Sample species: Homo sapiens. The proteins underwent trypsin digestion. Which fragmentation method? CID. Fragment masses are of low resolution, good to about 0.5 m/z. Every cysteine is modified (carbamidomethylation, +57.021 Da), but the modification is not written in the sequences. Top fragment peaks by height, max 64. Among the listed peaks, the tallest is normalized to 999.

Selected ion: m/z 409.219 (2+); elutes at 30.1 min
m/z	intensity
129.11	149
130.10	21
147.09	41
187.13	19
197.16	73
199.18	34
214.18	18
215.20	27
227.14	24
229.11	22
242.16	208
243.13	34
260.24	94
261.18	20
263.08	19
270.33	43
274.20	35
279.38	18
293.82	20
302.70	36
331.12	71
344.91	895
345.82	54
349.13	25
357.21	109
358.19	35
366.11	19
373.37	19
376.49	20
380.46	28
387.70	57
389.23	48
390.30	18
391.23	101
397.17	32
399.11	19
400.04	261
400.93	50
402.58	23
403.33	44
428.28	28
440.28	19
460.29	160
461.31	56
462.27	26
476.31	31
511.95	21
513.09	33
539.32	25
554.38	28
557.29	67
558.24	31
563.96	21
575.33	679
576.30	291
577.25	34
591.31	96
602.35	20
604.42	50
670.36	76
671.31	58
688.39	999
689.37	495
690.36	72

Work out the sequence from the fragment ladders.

For precursor m/z 409.219 and charge 2+: neutral mass 816.423 Da.

y series from the C-terminal end, starting value H2O + H+ (19.018):
y1 147.09: +128.07 = K/Q
y2 260.24: +113.15 = L/I
y3 389.23: +128.99 = E
y4 460.29: +71.06 = A
y5 575.33: +115.04 = D
y6 688.39: +113.06 = L/I
Remainder from the last y ion to MH+: 129.04 = E

Record: peptide EIDAELK, matched; mass 816.423 Da, calculated. The masses do not tell L from I or K from Q, so that choice is not read from the ladders.

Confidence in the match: 0.99
Peak identities:
- y1, 147.09
- y2, 260.24
- y3, 389.23
- y4, 460.29
- y5, 575.33
- y6, 688.39
- y6^2, 344.91
- b3, 358.19
- y1-H2O, 129.11
- y2-H2O, 242.16
- y5-H2O, 557.29
- y6-H2O, 670.36
- a2, 215.20
- precursor-H2O^2, 400.04
- y3 13C, 390.30
- y4 13C, 461.31
- y5 13C, 576.30
- y6 13C, 689.37